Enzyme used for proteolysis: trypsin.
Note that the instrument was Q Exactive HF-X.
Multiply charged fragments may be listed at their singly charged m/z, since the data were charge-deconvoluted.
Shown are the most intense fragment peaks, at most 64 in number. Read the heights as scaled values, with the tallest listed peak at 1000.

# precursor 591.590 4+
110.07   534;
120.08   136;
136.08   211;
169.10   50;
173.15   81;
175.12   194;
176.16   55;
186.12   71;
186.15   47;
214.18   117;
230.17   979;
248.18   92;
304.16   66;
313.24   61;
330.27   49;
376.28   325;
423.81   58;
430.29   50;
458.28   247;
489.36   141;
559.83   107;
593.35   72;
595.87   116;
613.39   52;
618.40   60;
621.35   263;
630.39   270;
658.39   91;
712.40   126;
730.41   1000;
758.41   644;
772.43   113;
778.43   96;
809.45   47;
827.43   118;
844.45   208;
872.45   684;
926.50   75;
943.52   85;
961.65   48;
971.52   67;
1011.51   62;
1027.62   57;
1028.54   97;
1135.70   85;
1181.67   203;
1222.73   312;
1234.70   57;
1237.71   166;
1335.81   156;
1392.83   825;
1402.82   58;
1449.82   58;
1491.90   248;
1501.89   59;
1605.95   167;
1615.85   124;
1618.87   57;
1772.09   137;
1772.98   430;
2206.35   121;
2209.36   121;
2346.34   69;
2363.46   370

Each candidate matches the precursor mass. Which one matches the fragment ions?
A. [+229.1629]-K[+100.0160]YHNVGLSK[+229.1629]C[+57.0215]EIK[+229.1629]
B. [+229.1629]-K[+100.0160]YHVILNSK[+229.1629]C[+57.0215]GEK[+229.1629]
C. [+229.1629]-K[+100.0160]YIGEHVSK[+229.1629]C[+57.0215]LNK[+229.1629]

It is A, [+229.1629]-K[+100.0160]YHNVGLSK[+229.1629]C[+57.0215]EIK[+229.1629]. The number of matched b and y ions is 16 for A, 5 for B and 3 for C.

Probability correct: 90%
Marked peaks:
110.07  Imm-H
136.08  Imm-Y
230.17  whole tag
376.28  y1
430.29  a1
458.28  b1
489.36  y2
559.83  y5-17^2
593.35  a2
618.40  y3
621.35  b2
730.41  a3
758.41  b3
778.43  y4
844.45  a4
872.45  b4
943.52  a5
971.52  b5
1011.51  b6-17
1028.54  b6
1135.70  y5
1222.73  y6
1335.81  y7
1392.83  y8
1491.90  y9
1605.95  y10